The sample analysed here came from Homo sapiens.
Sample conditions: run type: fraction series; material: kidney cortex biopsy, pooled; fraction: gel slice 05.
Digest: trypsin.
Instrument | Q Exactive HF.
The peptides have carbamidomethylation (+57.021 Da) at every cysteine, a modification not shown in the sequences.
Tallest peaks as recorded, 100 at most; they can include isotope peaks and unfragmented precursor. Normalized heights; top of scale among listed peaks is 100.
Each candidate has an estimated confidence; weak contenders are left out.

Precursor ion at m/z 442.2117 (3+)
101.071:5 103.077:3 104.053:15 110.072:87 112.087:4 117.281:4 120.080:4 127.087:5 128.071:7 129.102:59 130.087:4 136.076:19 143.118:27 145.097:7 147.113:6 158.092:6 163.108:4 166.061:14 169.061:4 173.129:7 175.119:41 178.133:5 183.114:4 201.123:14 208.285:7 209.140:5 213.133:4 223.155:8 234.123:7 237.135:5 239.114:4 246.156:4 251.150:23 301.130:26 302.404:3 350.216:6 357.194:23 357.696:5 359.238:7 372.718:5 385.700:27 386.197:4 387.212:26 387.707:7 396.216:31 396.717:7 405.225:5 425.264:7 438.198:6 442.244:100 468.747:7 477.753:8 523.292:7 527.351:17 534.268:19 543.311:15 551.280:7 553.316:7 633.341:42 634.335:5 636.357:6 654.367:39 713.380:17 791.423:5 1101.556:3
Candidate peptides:
  [Gln->pyro-Glu]-QGAMYHTQHLR - confident
Elemental formula: C57H85N19O16S; Monoisotopic mass: 1323.6142 Da; Precursor mass error: -0.7 ppm; Backbone bonds with an ion: 7 of 10; Source protein: Tensin-1 (TNS1, Q9HBL0); Residues: 579-589; Measured neutral mass: 1323.613 Da; Stretches of unproven order: Q1-G2, A3-M4, H9-L10
Peak labels: 101.071 immonium Q; 104.053 immonium M; 110.072 immonium H; 112.087 immonium R-NH3; 136.076 immonium Y; 158.092 y1-NH3; 169.061 b2; 175.119 y1; 213.133 y3 2+; 223.155 internal HL-CO; 239.114 internal HT; 251.150 internal HL; 301.130 internal YH; 387.212 y6-H2O 2+; 387.707 y6-NH3 2+; 396.216 y6 2+; 396.717 y6 2+ 13C; 425.264 y3; 468.747 y7-H2O 2+; 477.753 y7 2+; 534.268 y8-H2O 2+; 553.316 y4; 636.357 y5-H2O; 654.367 y5; 791.423 y6